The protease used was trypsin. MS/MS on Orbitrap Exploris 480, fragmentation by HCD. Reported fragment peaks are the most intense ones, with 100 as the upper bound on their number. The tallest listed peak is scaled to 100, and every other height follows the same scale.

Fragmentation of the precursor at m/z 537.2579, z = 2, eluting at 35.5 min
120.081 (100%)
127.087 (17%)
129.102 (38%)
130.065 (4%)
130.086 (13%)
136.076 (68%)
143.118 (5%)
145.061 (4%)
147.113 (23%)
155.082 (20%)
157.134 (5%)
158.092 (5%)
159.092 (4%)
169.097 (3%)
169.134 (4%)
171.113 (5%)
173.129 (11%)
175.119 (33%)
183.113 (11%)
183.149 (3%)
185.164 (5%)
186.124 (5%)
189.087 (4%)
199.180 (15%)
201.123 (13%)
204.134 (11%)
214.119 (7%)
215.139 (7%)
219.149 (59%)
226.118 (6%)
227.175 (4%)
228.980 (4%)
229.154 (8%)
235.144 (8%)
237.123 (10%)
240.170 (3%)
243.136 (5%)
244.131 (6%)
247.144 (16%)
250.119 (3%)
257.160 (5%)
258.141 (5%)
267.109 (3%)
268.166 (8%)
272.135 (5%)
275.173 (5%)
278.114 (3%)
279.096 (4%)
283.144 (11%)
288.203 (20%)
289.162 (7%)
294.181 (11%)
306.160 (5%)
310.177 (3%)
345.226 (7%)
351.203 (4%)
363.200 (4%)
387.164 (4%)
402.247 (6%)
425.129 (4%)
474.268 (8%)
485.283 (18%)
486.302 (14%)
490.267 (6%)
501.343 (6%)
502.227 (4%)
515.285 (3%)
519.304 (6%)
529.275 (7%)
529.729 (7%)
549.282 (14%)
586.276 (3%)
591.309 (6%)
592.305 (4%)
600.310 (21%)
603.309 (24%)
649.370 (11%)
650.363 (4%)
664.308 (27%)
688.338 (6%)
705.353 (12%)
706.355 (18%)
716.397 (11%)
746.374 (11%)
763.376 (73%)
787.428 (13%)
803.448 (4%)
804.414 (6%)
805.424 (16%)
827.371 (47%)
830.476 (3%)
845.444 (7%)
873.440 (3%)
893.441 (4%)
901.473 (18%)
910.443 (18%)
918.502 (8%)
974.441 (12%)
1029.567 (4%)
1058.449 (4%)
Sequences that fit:
#1 VFYDM[Oxidation]INR, 99%
Modifications: oxidation on M5
Formula: C48H72N12O14S
Theoretical neutral mass: 1072.5012 Da
Error: +0.1 ppm
Intensity explained: 45%
Bond coverage: 7 of 7
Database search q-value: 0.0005
Neutral mass: 1072.501 Da
Order not fixed by the main ion series: none
Matched peaks:
mz,ion
175.119,y1
289.162,y2
402.247,y3
549.282,y4
664.308,y5
827.371,y6
974.441,y7
247.144,b2
158.092,y1-NH3
272.135,y2-NH3
485.283,y4-CH4SO
600.310,y5-CH4SO
763.376,y6-CH4SO
910.443,y7-CH4SO
219.149,a2
120.081,imm F
136.076,imm Y
Probable second peptide in the scan: ISTYDKNAIEEAVR/3 at m/z 536.95, with b2 201.123, y3 345.226, y4 474.268, y5 603.309, y6 716.397, y7 787.428, b8 893.441, y8 901.473, y9 1029.567